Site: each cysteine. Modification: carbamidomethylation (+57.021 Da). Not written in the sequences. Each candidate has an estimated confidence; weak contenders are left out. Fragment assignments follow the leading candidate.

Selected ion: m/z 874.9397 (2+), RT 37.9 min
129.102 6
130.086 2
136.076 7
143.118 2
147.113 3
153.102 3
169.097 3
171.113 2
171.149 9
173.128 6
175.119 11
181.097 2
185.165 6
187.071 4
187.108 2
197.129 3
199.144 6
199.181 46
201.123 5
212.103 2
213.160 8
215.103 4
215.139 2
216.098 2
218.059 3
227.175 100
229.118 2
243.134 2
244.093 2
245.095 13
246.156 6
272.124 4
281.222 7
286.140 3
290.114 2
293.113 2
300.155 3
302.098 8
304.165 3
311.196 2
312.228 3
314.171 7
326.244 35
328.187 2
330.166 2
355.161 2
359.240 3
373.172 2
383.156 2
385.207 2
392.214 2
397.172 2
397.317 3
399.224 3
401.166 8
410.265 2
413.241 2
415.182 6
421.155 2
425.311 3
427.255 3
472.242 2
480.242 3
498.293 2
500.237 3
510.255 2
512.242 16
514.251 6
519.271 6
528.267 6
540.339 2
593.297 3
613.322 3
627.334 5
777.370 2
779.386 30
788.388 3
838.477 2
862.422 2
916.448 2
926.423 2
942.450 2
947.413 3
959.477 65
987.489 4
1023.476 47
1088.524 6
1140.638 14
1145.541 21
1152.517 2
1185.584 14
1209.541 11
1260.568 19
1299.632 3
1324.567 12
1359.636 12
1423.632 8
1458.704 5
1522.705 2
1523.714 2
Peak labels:
m/z 175.119: y1
m/z 246.156: y2
m/z 359.240: y3
m/z 519.271: y4
m/z 779.386: y6
m/z 926.423: y7
m/z 1023.476: y8
m/z 512.242: y8^2
m/z 1152.517: y9
m/z 1209.541: y10
m/z 1324.567: y11
m/z 1423.632: y12
m/z 1522.705: y13
m/z 227.175: b2
m/z 326.244: b3
m/z 425.311: b4
m/z 540.339: b5
m/z 862.422: y7-CH4SO
m/z 959.477: y8-CH4SO
m/z 480.242: y8-CH4SO^2
m/z 1088.524: y9-CH4SO
m/z 1145.541: y10-CH4SO
m/z 1260.568: y11-CH4SO
m/z 1359.636: y12-CH4SO
m/z 1458.704: y13-CH4SO
m/z 199.181: a2
m/z 397.317: a4
m/z 171.149: int(VV-CO)
m/z 185.165: int(LV-CO)
m/z 187.071: int(GE)
m/z 187.108: int(VD-CO)
m/z 199.144: int(VV)
m/z 213.160: int(LV)
m/z 215.103: int(VD)
m/z 245.095: int(PM(ox))
m/z 272.124: int(VDG)
m/z 302.098: int(DGE)
m/z 312.228: int(LVV)
m/z 314.171: int(VVD)
m/z 401.166: int(VDGE)
m/z 421.155: int(PYC)
m/z 427.255: int(LVVD)
m/z 136.076: imm Y
m/z 1523.714: y13+i
Sequences that fit:
* ILVVDGEPM(ox)PYCLAR: very high
Elemental formula: C77H125N19O23S2
Calculated monoisotopic mass: 1747.8637 Da
Share of listed intensity explained: 76%
Cleavages seen: 12 of 14
Observed mass: 1747.865 Da

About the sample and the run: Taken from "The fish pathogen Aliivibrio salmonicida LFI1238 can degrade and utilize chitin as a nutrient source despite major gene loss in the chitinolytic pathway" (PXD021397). The specimen is from Aliivibrio salmonicida LFI1238. Sample details: strain: LFI1238; medium: minimal medium with 1% beta-chitin as sole carbon source; time: mid-exponential phase. Proteins were proteolysed with trypsin. Setup: Q Exactive, HCD.